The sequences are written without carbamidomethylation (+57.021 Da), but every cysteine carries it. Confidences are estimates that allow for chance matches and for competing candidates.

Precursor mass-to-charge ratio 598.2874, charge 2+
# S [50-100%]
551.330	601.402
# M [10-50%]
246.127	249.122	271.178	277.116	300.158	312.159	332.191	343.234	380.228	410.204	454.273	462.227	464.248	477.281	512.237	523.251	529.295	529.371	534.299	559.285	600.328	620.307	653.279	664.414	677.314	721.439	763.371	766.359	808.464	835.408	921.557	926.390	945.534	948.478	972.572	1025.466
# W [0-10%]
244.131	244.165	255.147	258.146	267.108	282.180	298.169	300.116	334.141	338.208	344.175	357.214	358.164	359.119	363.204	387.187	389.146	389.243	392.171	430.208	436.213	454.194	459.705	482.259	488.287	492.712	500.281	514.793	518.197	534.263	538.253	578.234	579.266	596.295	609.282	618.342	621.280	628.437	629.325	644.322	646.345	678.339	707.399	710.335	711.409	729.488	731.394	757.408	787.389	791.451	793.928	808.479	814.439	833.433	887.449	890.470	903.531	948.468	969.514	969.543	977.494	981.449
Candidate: GIVCIDEFDK (prob. 90%)
Modifications: only the fixed ones
Molecular formula: C52H82N12O18S
Calculated monoisotopic mass: 1194.5591 Da
Precursor mass error: +1.0 ppm
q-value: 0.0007
Neutral mass: 1194.560 Da
Order not shown by the fragments: G1-I2, E7-K10
Assignments:
y2-H2O 244.13
b4 430.21
y4 538.25
y5 653.28
y6 766.36
y7 926.39
y8 1025.47

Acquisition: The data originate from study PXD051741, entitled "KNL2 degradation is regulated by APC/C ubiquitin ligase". Source organism: Arabidopsis thaliana. Sample conditions: extract: IgG bead affinity purification, in-gel tryptic digest. Peptides were generated by digestion with trypsin. Instrument used: maXis.